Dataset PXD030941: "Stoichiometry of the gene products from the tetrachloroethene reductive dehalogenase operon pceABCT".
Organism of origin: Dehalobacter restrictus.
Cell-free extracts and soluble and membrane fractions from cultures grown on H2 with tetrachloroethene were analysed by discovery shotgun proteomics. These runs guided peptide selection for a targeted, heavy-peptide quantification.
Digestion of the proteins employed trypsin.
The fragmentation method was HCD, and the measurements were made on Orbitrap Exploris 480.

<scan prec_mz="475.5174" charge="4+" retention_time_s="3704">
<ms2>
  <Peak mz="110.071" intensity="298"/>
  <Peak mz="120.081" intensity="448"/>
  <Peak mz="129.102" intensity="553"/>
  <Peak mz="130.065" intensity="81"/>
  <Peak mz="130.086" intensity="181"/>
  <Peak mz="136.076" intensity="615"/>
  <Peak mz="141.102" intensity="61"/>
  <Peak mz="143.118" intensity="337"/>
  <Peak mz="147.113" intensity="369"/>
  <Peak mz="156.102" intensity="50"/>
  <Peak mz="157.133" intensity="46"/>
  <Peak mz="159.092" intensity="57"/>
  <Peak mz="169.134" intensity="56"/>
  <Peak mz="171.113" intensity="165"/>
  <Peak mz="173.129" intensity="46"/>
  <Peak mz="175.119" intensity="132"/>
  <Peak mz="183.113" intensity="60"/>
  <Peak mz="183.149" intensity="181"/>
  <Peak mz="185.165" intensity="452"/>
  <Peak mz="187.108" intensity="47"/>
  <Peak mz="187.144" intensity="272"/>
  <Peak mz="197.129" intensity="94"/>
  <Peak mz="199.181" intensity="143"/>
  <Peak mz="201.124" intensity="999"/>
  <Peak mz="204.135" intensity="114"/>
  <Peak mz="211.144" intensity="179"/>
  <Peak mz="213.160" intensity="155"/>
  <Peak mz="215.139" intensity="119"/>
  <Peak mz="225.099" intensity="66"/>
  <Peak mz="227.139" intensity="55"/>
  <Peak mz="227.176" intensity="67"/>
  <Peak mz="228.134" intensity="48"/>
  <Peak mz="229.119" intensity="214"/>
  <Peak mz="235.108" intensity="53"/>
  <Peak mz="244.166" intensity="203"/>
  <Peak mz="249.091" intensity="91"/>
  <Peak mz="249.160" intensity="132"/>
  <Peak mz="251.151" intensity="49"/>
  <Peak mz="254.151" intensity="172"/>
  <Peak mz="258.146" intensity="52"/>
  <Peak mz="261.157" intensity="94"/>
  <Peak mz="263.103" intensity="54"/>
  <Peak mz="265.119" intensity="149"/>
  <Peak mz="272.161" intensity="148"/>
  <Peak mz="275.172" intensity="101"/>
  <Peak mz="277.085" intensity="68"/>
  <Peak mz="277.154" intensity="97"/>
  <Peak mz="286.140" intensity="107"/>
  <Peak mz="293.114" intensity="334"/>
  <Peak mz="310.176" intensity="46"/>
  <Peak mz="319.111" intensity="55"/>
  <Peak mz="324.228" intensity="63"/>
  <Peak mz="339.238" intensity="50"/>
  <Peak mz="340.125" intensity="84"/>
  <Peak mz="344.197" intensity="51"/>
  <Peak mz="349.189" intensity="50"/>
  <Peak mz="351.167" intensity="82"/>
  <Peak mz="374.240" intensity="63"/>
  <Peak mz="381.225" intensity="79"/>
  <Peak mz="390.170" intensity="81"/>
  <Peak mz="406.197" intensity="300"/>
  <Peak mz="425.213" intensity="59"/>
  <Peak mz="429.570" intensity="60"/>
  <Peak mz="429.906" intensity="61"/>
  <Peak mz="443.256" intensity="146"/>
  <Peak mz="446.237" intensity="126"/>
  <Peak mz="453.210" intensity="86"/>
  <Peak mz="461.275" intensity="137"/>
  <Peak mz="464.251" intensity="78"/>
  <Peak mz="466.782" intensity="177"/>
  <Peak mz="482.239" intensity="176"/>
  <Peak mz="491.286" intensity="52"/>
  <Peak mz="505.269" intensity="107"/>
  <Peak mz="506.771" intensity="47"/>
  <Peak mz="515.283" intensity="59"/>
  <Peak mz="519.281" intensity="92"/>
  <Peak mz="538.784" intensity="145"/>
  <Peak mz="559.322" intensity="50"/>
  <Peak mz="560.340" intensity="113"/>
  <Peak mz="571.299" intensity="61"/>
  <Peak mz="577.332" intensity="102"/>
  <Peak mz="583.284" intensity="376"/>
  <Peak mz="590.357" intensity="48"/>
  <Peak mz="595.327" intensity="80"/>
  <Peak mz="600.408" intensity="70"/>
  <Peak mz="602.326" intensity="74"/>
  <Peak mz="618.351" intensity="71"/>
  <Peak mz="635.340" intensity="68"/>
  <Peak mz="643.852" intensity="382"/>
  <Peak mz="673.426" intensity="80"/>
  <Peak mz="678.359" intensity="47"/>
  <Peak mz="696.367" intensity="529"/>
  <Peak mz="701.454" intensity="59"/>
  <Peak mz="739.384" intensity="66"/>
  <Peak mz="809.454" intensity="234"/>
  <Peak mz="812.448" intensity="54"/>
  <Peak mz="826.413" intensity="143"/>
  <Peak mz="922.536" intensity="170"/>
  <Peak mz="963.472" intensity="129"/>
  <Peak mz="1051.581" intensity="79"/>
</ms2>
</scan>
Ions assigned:
147.113  y_1 +K
275.172  y_2 +Q
446.237  y_4 +GN
602.326  y_6 +GV
739.384  y_7 +H
826.413  y_8 +S
963.472  y_9 +H
482.239  y_9++
538.784  y_10++ +I
595.327  y_11++ +L
643.852  y_12++ +P
429.570  y_12+++
229.119  b_2 +DL
286.140  b_3 +G
129.102  y_1-H2O
130.086  y_1-NH3
635.340  y_12-NH3++
201.124  a_2
258.146  a_3
254.151  int GLT-H2O
272.161  int GLT
324.228  int IPL
110.071  imm. H
429.906  y_12+++ 13C
Likeliest peptide: DLGLTIPLIHSHGVGNQK
Probability correct: 99%
Runners-up: none
Calculated monoisotopic mass: 1898.0374 Da; Precursor mass error: +1.6 ppm; Cleavages seen: 12 of 17; Taxon: Dehalobacter restrictus; Residues whose order the peaks leave open: D1-L2, L4-I6, G13-V14, G15-N16